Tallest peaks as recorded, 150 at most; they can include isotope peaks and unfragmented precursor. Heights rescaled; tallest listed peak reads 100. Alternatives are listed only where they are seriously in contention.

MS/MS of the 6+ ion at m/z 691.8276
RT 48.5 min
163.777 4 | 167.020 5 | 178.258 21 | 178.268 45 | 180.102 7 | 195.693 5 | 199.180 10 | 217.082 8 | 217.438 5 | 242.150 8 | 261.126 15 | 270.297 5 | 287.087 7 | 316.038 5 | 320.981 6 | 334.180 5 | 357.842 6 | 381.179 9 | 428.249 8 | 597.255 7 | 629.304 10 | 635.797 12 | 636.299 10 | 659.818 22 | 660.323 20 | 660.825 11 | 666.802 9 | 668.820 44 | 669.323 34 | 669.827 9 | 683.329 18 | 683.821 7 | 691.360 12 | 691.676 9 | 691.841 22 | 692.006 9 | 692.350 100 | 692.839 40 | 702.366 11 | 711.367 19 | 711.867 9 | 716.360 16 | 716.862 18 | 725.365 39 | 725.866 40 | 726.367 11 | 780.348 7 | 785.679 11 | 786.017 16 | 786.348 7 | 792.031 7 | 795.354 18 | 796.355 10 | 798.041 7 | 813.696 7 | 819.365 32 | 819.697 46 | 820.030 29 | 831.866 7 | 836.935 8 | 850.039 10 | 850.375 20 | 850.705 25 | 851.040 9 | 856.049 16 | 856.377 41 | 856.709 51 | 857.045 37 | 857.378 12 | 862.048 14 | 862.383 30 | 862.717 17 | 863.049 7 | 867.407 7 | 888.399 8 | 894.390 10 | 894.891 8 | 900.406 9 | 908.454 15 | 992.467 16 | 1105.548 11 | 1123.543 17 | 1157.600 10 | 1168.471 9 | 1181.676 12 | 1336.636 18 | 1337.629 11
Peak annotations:
217.082: b2
242.150: int(AGI)
381.179: y3
597.255: y5
659.818: b13-H2O++
660.323: b13-H2O++ isotope
660.825: b13-H2O++ 2nd isotope
668.820: b13++
669.323: b13++ isotope
669.827: b13++ 2nd isotope
716.360: b14-H2O++
716.862: b14-H2O++ isotope
725.365: b14++
725.866: b14++ isotope
726.367: b14++ 2nd isotope
785.679: y20+++
786.017: y20+++ isotope
786.348: y20+++ 2nd isotope
795.354: y7
796.355: y7 isotope
819.365: y21+++
819.697: y21+++ isotope
820.030: y21+++ 2nd isotope
836.935: b16-H2O++
862.048: y22+++
862.383: y15-CH4SO++
894.390: y15++
894.891: y15++ isotope
1123.543: b21++
1168.471: y10
1336.636: b13
1337.629: b13 isotope
Match: ESKPPKPADEEAGIIQTSTEHIFSEQKDEEPTTDM[Oxidation]SK
ID confidence: 90%
Mods: oxidation on M35
Formula: C175H277N45O69S
Mass error: -1.2 ppm
Share of listed intensity explained: 42%
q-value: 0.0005
Protein match: Microtubule-associated protein (MAP2, A0A8I5R684)
Residues whose order the peaks leave open: E1-S2, K3-G13, S18-H21, F23-K27, D28-E30, P31-T32, T33-D34, M35-K37

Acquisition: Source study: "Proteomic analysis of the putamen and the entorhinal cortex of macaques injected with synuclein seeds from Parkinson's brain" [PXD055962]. Experimental condition: organism: Papio (baboon). The digest was prepared with trypsin. Which instrument and fragmentation? Orbitrap Fusion Lumos and HCD.